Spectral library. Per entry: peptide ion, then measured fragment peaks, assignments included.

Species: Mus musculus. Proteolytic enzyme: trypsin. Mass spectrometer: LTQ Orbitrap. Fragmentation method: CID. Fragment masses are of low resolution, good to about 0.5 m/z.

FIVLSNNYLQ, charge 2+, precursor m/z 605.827
add_peak(260.25, 170) y2
add_peak(261.31, 223) b2
add_peak(360.17, 265) b3
add_peak(361.34, 196)
add_peak(445.56, 250)
add_peak(473.39, 353) b4
add_peak(477.32, 175)
add_peak(492.47, 262)
add_peak(493.36, 178)
add_peak(494.23, 191)
add_peak(511.85, 282)
add_peak(521.09, 650)
add_peak(522.11, 257)
add_peak(530.00, 264)
add_peak(530.95, 264)
add_peak(532.69, 283)
add_peak(548.66, 165)
add_peak(560.34, 459) b5
add_peak(561.37, 340)
add_peak(571.33, 311)
add_peak(572.19, 213)
add_peak(578.34, 237)
add_peak(579.57, 999)
add_peak(580.36, 195)
add_peak(584.24, 183)
add_peak(587.32, 313)
add_peak(588.40, 363)
add_peak(589.33, 802)
add_peak(590.35, 400)
add_peak(594.53, 423)
add_peak(595.18, 256)
add_peak(597.25, 652) precursor-H2O^2
add_peak(598.01, 669)
add_peak(651.54, 383) y5
add_peak(652.55, 388)
add_peak(654.62, 166)
add_peak(658.04, 189)
add_peak(674.67, 189)
add_peak(704.19, 420)
add_peak(707.86, 194)
add_peak(718.21, 189)
add_peak(738.39, 517) y6
add_peak(739.50, 230) y6+i
add_peak(743.15, 237)
add_peak(747.88, 249)
add_peak(759.55, 866)
add_peak(760.70, 253)
add_peak(768.88, 159)
add_peak(769.67, 176)
add_peak(771.76, 221)
add_peak(794.68, 227)
add_peak(796.01, 171)
add_peak(836.35, 273)
add_peak(848.15, 167)
add_peak(851.50, 575) y7
add_peak(852.61, 309) y7+i
add_peak(951.67, 560) b8
add_peak(952.63, 506)
add_peak(1047.68, 363)
add_peak(1048.59, 195)
add_peak(1049.60, 345)
add_peak(1064.78, 739) b9
add_peak(1065.77, 933)
add_peak(1066.77, 462)
Reliability: 99%